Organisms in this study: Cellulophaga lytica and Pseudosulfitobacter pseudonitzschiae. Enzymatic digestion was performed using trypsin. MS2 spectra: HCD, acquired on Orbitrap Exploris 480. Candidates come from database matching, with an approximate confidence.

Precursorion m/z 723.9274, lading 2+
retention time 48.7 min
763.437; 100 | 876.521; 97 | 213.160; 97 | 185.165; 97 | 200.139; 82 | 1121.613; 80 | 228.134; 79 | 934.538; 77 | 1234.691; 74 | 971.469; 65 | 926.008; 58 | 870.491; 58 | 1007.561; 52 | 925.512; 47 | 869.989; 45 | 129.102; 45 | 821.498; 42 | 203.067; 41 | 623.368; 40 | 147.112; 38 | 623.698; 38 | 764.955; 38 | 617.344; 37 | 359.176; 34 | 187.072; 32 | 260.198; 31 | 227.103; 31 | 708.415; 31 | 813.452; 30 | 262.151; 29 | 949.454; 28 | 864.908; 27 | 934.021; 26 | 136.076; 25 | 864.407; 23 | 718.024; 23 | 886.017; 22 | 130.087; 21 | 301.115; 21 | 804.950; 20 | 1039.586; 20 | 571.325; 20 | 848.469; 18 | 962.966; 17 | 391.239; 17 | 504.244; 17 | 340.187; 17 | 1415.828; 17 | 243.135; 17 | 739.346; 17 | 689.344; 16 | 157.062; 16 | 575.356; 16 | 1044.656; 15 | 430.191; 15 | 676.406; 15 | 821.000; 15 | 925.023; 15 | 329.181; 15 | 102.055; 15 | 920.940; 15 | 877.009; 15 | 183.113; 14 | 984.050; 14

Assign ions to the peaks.
147.112 = y1; 260.198 = y2; 391.239 = y3; 575.356 = y5; 676.406 = y6; 763.437 = y7; 876.521 = y8; 1007.561 = y9; 1121.613 = y10; 1234.691 = y11; 213.160 = b2; 571.325 = b5; 129.102 = y1-H2O; 130.087 = y1-NH3; 925.512 = b9-H2O; 1039.586 = b10-NH3; 185.165 = a2; 359.176 = internal LNM

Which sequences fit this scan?
LVLNMISTALMIK
Est. probability: 0.99

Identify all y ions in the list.
y1, y2, y3, y5, y6, y7, y8, y9, y10 and y11.